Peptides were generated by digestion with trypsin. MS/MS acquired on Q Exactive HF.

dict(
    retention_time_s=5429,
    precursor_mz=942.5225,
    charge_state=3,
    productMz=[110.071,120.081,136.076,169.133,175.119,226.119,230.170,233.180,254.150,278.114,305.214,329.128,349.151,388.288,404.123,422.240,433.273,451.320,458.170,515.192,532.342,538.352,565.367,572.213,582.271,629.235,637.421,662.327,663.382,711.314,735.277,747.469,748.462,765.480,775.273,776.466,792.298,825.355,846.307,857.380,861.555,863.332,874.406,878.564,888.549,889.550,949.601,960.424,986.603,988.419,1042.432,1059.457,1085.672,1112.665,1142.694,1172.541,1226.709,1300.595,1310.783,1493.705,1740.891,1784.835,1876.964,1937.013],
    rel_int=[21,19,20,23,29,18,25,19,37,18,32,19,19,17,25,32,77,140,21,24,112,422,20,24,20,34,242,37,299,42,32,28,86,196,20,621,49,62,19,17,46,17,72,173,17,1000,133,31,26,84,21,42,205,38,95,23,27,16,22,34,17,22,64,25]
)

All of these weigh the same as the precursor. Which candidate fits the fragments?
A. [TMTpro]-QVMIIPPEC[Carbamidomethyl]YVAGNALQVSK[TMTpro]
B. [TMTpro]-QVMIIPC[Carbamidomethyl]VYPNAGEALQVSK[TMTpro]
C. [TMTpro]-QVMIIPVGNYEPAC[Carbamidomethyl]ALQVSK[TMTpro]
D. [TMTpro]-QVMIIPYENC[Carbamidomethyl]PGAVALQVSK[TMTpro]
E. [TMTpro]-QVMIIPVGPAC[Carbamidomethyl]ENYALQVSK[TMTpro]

Selected: E, [TMTpro]-QVMIIPVGPAC[Carbamidomethyl]ENYALQVSK[TMTpro]. b and y ions with a match: 14 for A, 14 for B, 17 for C, 14 for D and 20 for E.

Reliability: confident
Peaks accounted for:
| m/z | ion |
|---|---|
| 136.076 | imm Y |
| 226.119 | int(GPA) |
| 254.150 | int(PVG) |
| 278.114 | int(NY) |
| 305.214 | tag ion |
| 329.128 | int(PAC[Carbamidomethyl]) |
| 349.151 | int(NYA) |
| 404.123 | int(C[Carbamidomethyl]EN) |
| 422.240 | int(PVGPA) |
| 433.273 | b1 |
| 451.320 | y1 |
| 458.170 | int(PAC[Carbamidomethyl]E) |
| 532.342 | b2 |
| 538.352 | y2 |
| 572.213 | int(PAC[Carbamidomethyl]EN) |
| 582.271 | int(PVGPAC[Carbamidomethyl]) |
| 637.421 | y3 |
| 663.382 | b3 |
| 735.277 | int(PAC[Carbamidomethyl]ENY) |
| 747.469 | y4-18 |
| 765.480 | y4 |
| 776.466 | b4 |
| 861.555 | a5 |
| 878.564 | y5 |
| 889.550 | b5 |
| 949.601 | y6 |
| 986.603 | b6 |
| 1085.672 | b7 |
| 1112.665 | y7 |
| 1142.694 | b8 |
| 1226.709 | y8 |
| 1310.783 | b10 |
| 1740.891 | y13 |
| 1876.964 | b14 |
| 1937.013 | y15 |